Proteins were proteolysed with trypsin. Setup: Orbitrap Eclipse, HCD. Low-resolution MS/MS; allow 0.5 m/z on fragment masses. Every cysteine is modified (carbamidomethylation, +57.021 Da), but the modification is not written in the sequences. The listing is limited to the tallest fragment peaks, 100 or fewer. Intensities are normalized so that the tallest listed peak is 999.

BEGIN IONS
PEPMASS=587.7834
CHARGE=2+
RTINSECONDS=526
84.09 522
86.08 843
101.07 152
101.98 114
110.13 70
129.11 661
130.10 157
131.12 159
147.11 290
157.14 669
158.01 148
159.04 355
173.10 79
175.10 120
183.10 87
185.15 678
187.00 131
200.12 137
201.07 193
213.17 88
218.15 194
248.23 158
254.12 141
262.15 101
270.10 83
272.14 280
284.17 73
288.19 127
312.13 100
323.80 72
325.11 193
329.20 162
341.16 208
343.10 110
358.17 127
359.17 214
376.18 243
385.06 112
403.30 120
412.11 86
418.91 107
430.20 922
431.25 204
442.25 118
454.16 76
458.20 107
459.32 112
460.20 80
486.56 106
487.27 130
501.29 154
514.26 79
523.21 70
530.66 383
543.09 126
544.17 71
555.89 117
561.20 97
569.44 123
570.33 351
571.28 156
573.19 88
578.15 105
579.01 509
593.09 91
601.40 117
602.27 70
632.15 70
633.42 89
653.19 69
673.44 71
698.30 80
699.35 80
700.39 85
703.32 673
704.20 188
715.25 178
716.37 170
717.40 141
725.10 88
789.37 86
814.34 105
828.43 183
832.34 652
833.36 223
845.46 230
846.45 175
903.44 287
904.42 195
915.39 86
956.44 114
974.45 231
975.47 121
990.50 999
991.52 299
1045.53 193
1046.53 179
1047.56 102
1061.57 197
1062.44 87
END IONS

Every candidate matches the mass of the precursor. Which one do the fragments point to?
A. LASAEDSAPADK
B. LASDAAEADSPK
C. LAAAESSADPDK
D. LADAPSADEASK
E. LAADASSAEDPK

The peptide is LASAEDSAPADK (A). Count the b and y ions that match: 12 for A, 10 for B, 9 for C, 4 for D and 8 for E.

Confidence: very high
Ion assignments:
129.11: y1-H2O
147.11: y1
157.14: a2
185.15: b2
254.12: b3-H2O
262.15: y2
272.14: b3
325.11: b4-H2O
343.10: b4
430.20: y4
431.25: y4 M+1
454.16: b5-H2O
501.29: y5
579.01: p-H2O++
703.32: y7
704.20: y7 M+1
832.34: y8
833.36: y8 M+1
903.44: y9
904.42: y9 M+1
990.50: y10
991.52: y10 M+1
1061.57: y11
1062.44: y11 M+1